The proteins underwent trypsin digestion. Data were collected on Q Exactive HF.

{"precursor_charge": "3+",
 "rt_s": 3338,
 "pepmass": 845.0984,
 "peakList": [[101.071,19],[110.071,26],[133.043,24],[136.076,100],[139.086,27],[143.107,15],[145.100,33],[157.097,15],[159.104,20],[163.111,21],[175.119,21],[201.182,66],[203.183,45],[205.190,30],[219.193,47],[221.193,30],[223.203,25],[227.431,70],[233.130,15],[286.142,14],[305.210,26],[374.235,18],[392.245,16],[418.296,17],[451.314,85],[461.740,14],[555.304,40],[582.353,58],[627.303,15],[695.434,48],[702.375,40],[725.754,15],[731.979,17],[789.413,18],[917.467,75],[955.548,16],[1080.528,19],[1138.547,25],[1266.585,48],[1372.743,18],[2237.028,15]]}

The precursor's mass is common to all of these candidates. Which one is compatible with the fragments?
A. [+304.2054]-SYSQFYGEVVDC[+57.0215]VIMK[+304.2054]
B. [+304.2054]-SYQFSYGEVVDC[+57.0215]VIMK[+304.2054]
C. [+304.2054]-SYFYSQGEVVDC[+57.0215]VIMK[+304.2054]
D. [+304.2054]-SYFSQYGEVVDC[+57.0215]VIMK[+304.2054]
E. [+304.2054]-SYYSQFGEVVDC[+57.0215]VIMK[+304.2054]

It is D, [+304.2054]-SYFSQYGEVVDC[+57.0215]VIMK[+304.2054]. Matched b and y ions per candidate: 8 for A, 8 for B, 8 for C, 10 for D and 7 for E.

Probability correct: 0.99
Peak labels: immonium Q = 101.071 | immonium C(cam) = 133.043 | immonium Y = 136.076 | cleaved tag = 305.210 | b1 = 392.245 | y1 = 451.314 | b2 = 555.304 | y2 = 582.353 | y3 = 695.434 | b3 = 702.375 | b4 = 789.413 | b5 = 917.467 | b6 = 1080.528 | b8 = 1266.585